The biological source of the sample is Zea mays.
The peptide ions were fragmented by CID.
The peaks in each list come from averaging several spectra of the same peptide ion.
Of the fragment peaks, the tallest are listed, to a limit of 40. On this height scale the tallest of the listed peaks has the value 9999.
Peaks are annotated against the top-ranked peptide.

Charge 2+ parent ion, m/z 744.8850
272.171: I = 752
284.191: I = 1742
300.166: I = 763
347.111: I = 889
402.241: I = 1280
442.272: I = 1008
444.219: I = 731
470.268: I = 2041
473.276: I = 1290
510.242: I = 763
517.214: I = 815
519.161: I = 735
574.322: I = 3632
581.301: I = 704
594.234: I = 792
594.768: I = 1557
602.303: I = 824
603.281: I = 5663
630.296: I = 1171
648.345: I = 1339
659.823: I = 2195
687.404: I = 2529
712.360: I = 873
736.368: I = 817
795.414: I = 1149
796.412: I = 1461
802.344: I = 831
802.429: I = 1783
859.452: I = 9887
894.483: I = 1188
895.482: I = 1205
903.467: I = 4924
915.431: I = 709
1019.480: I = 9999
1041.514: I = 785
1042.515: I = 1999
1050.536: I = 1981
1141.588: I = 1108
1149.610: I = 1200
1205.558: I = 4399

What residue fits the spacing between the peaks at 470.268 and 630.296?
Subtraction gives 160.028, which matches the residue mass of cysteine (C) with carbamidomethylation (160.031).

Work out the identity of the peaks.
y4 (402.241), y5 +A (473.276), y6 +T (574.322), y7 +I (687.404), y8 +D (802.429), y9 +G (859.452), y10 +C[Carbamidomethyl] (1019.480), y10(2+) (510.242), y11 +W (1205.558), y11(2+) (603.281), y12(2+) +I (659.823), b3 +GII (284.191), b4 +W (470.268), b5 +C[Carbamidomethyl] (630.296), b7 +GD (802.344), b8 +I (915.431), y11-NH3(2+) (594.768), a4 (442.272), a5 (602.303), prec-NH3(2+) (736.368), int IW-CO (272.171), int IW (300.166), int WC[Carbamidomethyl] (347.111), int IWC[Carbamidomethyl]G (517.214), int WC[Carbamidomethyl]GD (519.161)

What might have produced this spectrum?
GIIWC[Carbamidomethyl]GDITAGGLR (prob. 99%)

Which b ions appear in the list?
b3, b4, b5, b7 and b8.

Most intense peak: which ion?
The signal at m/z 1019.480 is annotated y10: the last 10 residues (CGDITAGGLR), charge 1+.